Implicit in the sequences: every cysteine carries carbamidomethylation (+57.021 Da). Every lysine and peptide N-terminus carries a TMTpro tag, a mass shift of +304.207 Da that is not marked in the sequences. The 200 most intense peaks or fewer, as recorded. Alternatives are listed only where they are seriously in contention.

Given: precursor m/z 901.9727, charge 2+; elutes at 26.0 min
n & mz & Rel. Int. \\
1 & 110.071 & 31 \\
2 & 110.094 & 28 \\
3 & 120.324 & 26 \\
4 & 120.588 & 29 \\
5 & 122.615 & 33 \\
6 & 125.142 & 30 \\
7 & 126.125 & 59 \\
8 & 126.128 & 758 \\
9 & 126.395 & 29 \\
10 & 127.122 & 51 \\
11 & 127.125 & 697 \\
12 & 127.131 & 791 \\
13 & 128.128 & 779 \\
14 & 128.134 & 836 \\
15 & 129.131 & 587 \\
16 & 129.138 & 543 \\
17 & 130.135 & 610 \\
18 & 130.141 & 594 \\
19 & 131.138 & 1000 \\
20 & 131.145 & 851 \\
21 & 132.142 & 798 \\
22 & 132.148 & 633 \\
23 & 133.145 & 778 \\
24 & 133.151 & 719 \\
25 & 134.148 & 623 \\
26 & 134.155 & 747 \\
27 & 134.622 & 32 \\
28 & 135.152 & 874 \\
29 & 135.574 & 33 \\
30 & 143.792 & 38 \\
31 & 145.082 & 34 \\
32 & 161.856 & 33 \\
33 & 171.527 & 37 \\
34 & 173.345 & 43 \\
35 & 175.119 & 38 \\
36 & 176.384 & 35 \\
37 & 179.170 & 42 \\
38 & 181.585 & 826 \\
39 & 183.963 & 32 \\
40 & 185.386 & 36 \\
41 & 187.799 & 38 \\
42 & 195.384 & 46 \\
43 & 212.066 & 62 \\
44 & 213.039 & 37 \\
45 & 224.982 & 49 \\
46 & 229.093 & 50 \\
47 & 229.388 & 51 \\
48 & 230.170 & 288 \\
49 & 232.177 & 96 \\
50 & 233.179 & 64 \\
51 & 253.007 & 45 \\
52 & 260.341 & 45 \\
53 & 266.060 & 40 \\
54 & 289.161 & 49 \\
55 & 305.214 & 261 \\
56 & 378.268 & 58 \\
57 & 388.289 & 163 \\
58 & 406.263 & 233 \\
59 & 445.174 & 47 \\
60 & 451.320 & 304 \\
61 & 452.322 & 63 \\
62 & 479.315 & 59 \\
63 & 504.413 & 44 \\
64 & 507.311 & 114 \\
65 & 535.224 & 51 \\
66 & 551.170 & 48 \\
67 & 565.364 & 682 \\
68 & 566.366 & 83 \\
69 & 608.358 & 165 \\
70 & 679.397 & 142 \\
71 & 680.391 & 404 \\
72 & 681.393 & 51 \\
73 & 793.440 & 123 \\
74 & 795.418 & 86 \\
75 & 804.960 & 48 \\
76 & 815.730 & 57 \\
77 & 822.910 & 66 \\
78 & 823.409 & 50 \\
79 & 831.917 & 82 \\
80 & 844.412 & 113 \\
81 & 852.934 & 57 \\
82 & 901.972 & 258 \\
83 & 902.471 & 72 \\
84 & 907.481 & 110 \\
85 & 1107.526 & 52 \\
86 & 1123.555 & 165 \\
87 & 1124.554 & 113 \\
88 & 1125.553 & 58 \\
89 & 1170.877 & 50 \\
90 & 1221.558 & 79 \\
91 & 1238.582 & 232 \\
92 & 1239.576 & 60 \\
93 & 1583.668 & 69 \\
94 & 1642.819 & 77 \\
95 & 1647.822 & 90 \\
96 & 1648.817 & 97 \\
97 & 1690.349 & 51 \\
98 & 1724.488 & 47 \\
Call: TTTANNTDN[Deamidated]NK (very high)
Formula: C61[13C]14H125N17[15N]4O29
Monoisotopic mass: 1801.9303 Da
Precursor mass error: +0.3 ppm
Intensity explained: 83%
Bond coverage: 10 of 10
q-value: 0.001
Source protein: 26S proteasome regulatory subunit RPN1, putative (PF3D7_0205900, O96153)
Location: 642-652
Species: Plasmodium falciparum
Neutral mass: 1801.931 Da
Order taken from the database: none
Identified fragments: tag reporter (126.125), tag reporter (126.128), tag reporter (127.122), tag reporter (127.125), tag reporter (127.131), tag reporter (128.128), tag reporter (128.134), tag reporter (129.131), tag reporter (129.138), tag reporter (130.135), tag reporter (130.141), tag reporter (131.138), tag reporter (131.145), tag reporter (132.142), tag reporter (132.148), tag reporter (133.145), tag reporter (133.151), tag reporter (134.148), tag reporter (134.155), tag reporter (135.152), internal-NN (229.093), whole tag (305.214), a1 (378.268), b1 (406.263), y1 (451.320), y1 M+1 (452.322), a2 (479.315), b2 (507.311), y2 (565.364), y2 M+1 (566.366), b3 (608.358), b4 (679.397), y3 (680.391), y3 M+1 (681.393), b5 (793.440), y4 (795.418), prec^2 (901.972), prec^2 M+1 (902.471), b6 (907.481), y7-17 (1107.526), b8 (1123.555), b8 M+1 (1124.554), b8 M+2 (1125.553), b9-17 (1221.558), b9 (1238.582), b9 M+1 (1239.576)

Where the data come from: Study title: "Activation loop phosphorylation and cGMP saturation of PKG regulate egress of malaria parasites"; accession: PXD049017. organism=Plasmodium falciparum 3D7. Recorded for this sample: strain: 3D7; material: schizonts; treatment: compound 2 for 2 h then washout for 15 min; extract: phosphopeptides (SMOAC TiO2 and Fe-NTA), high pH reversed-phase fraction; tmt mix: PKG-GFP control, pkg T695A and pkg T695E lines (rapamycin treated), 3 biological x 2 technical replicates; fraction: 4. Digestion protease: trypsin. Fragmentation was carried out by HCD, with Orbitrap Eclipse as the instrument.